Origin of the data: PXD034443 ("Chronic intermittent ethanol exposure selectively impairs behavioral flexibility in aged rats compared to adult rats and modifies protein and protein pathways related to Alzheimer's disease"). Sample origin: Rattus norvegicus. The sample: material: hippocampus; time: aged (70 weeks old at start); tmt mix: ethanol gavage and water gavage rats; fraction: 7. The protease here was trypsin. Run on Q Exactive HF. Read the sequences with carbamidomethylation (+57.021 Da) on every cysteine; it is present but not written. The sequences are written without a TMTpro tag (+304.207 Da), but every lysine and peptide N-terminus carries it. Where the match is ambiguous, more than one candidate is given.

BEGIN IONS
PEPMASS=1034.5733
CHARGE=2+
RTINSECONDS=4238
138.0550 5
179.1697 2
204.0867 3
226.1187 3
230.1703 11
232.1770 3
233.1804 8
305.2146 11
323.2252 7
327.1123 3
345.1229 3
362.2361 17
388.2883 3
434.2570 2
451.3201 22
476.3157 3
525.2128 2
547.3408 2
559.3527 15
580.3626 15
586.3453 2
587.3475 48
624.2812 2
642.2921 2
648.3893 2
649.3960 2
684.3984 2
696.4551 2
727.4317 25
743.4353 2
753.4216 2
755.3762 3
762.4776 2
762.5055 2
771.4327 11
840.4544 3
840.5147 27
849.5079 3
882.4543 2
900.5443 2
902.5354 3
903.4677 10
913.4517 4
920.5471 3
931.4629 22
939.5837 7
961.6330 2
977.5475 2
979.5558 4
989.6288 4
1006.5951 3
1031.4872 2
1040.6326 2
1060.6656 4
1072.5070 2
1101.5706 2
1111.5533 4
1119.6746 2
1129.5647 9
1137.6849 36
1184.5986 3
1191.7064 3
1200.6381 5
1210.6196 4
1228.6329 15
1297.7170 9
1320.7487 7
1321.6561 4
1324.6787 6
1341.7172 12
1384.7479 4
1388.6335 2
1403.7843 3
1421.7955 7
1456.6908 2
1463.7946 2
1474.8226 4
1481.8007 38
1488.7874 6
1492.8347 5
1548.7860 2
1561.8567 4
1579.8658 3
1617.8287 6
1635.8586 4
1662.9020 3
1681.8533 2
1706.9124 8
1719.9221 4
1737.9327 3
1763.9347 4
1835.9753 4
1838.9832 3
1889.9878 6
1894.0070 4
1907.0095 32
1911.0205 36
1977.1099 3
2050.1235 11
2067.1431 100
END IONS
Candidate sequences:
- GPQPSCPTVLFEK - 99%
PTMs: only the fixed ones | Elemental formula: C81[13C]14H152N18[15N]4O26S | Bond coverage: 11 of 12 | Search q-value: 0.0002 | Taxon: Rattus norvegicus | Neutral mass: 2067.132 Da | Order taken from the database: P2-Q3
Peak assignments:
  451.3201 y1
  580.3626 y2
  727.4317 y3
  840.5147 y4
  939.5837 y5
  1040.6326 y6
  1137.6849 y7
  1297.7170 y8
  1384.7479 y9
  1481.8007 y10
  1706.9124 y12
  362.2361 b1
  587.3475 b3
  684.3984 b4
  771.4327 b5
  931.4629 b6
  1129.5647 b8
  1228.6329 b9
  1341.7172 b10
  1488.7874 b11
  1617.8287 b12
  1119.6746 y7-H2O
  1463.7946 y10-H2O
  753.4216 b5-H2O
  913.4517 b6-H2O
  1111.5533 b8-H2O
  1210.6196 b9-H2O
  1324.6787 b10-NH3
  559.3527 a3
  743.4353 a5
  903.4677 a6
  1101.5706 a8
  1200.6381 a9
  226.1187 internal-PQ
  327.1123 internal-PSC-H2O
  345.1229 internal-PSC
  642.2921 internal-PSCPTV
  305.2146 cleaved tag